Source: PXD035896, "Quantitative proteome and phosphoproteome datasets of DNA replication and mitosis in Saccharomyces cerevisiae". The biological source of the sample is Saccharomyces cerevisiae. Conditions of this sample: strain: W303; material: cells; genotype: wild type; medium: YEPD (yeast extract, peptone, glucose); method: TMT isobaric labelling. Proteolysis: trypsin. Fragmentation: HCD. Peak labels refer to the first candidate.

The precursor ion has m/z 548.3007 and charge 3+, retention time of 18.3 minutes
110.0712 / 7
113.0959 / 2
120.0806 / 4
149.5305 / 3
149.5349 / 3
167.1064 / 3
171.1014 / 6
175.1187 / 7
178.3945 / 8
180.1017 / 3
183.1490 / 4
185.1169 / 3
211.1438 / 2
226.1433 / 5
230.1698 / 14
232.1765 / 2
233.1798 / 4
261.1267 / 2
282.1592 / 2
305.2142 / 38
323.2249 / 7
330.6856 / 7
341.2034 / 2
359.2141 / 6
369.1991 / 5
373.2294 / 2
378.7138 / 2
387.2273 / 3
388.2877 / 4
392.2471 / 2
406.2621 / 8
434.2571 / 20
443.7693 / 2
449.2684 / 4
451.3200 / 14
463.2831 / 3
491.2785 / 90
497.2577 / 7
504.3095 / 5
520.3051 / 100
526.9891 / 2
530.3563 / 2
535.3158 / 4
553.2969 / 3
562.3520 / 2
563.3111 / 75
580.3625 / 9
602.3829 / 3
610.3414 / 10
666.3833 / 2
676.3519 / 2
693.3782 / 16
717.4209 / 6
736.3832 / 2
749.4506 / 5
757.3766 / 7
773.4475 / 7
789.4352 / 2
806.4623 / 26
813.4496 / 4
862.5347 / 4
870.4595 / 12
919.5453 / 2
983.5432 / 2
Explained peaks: {"immonium H": 110.0712, "y(1)": 175.1187, "whole tag": 305.2142, "y(3)": 369.1991, "b(1)": 392.2471, "b(2)": 449.2684, "y(4)": 497.2577, "a(3)": 535.3158, "b(3)": 563.3111, "y(5)": 610.3414, "y(6)-CH4SO": 693.3782, "y(6)": 757.3766, "b(5)": 773.4475, "y(7)-CH4SO": 806.4623, "y(7)": 870.4595, "y(8)-CH4SO": 919.5453, "y(8)": 983.5432}
Rank 1: [TMTpro]-SGNPLLM[Oxidation]LQGHR, probability 90%
Modified residues: a TMTpro tag on the N-terminus and oxidation on M7; Elemental formula: C64[13C]7H120N20[15N]2O20S; Calculated mass: 1641.8946 Da; Precursor mass error: -8.7 ppm; Intensity explained: 38%; Protein match: General transcriptional corepressor TUP1 (TUP1, P16649); Organism: Saccharomyces cerevisiae; Neutral mass: 1641.880 Da